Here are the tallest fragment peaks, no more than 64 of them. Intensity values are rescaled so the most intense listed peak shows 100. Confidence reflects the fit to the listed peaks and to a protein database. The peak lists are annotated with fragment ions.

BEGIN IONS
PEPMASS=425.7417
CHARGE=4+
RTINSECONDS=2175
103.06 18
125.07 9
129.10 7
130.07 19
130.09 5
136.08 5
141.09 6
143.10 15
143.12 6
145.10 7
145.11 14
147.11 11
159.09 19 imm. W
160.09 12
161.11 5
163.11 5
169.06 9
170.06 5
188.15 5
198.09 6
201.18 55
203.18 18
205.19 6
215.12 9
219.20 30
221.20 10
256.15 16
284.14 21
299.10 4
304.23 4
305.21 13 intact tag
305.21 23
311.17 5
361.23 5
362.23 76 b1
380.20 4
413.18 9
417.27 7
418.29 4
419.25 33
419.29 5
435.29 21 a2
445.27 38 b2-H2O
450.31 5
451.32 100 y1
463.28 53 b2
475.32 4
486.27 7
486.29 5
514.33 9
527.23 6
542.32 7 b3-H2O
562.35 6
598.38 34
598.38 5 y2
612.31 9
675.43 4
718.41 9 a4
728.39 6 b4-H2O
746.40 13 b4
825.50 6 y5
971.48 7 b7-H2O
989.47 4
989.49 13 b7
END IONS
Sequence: [iTRAQ8plex]-GTPWEGGLFK[iTRAQ8plex] - secure
Modified residues: an iTRAQ 8-plex tag on the N-terminus and an iTRAQ 8-plex tag on K10
Formula: C66[13C]14H122N18[15N]2O20
Intensity explained: 42%
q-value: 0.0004
Taxon: Mus musculus
Measured neutral mass: 1698.938 Da
Residues whose order the peaks leave open: P3-W4

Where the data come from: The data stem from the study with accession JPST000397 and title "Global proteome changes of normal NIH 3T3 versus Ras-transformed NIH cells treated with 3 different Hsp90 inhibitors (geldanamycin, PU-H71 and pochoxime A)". Source species: Mus musculus. Experimental condition: material: cultured fibroblast cells; time: 24 h treatment; medium: DMEM with 10% fetal bovine serum; mixed in run: normal NIH-3T3 and Ras-transformed NIH-3T3 cells treated with vehicle (DMSO), geldanamycin, PU-H71 or pochoxime A. Protein digestion was performed with trypsin. MS/MS acquired on TripleTOF 5600.